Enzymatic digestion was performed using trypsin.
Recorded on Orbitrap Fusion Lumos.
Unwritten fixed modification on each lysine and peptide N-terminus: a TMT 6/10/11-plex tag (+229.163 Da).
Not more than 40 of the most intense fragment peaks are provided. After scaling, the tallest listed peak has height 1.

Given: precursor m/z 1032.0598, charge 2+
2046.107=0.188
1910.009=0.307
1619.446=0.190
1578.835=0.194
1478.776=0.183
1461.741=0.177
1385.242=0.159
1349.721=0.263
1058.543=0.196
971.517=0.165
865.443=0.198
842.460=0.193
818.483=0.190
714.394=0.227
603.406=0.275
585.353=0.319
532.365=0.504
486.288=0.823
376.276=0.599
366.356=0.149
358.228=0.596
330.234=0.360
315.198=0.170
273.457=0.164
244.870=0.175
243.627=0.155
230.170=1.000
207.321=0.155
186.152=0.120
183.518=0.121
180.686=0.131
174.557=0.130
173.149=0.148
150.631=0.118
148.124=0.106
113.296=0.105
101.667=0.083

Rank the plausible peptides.
QQVEQQSSTSQAGVK - 99%

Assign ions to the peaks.
230.170 cleaved tag
330.234 a1
358.228 b1
376.276 y1
486.288 b2
532.365 y3
585.353 b3
603.406 y4
714.394 b4
818.483 y6
842.460 b5
1349.721 y11
1461.741 y12-NH3
1478.776 y12

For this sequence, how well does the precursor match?
Taking 1032.0603 as the calculated m/z, the error equals -0.5 ppm.